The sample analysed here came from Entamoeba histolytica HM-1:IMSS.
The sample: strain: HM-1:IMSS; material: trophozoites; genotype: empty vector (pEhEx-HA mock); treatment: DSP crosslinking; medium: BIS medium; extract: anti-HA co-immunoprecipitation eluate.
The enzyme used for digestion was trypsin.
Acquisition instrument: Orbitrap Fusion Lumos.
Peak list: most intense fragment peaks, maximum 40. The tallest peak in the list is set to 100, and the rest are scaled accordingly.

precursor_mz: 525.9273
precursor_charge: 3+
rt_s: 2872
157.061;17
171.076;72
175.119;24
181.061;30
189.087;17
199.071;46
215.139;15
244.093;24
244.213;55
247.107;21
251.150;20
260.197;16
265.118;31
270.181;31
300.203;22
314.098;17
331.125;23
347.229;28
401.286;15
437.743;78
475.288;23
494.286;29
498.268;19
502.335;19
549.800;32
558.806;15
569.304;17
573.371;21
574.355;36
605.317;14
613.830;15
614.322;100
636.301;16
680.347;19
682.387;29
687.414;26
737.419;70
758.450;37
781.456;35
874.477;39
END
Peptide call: ESDQELHYVQSIK (firm, 99%)
PTMs: none
Molecular formula: C68H106N18O25
Calculated mass: 1574.7577 Da
Mass error: +1.5 ppm
Backbone bonds with an ion: 9 of 12
Protein match: Calpain large subunit domain III containing protein (EHI_146330, C4M9C0)
Location: 100-112
Taxon: Entamoeba histolytica
Precursor neutral mass: 1574.760 Da
Fragment ions:
| m/z | ion |
|---|---|
| 189.087 | a2+ |
| 199.071 | b2-H2O+ |
| 244.093 | int DQ |
| 251.150 | int LH |
| 260.197 | y2+ |
| 314.098 | b3-H2O+ |
| 331.125 | int SDQ |
| 347.229 | y3+ |
| 437.743 | y7++ |
| 475.288 | y4+ |
| 494.286 | y8++ |
| 549.800 | y9-H2O++ |
| 558.806 | y9++ |
| 574.355 | y5+ |
| 613.830 | y10-H2O++ |
| 614.322 | y10-NH3++ |
| 680.347 | y11++ |
| 737.419 | y6+ |
| 874.477 | y7+ |
Further peaks fit a co-eluting peptide: EYANATLLR [z=2] - y1+ 175.119, y3+ 401.286, y4+ 502.335, y5+ 573.371, y6+ 687.414, y7+ 758.450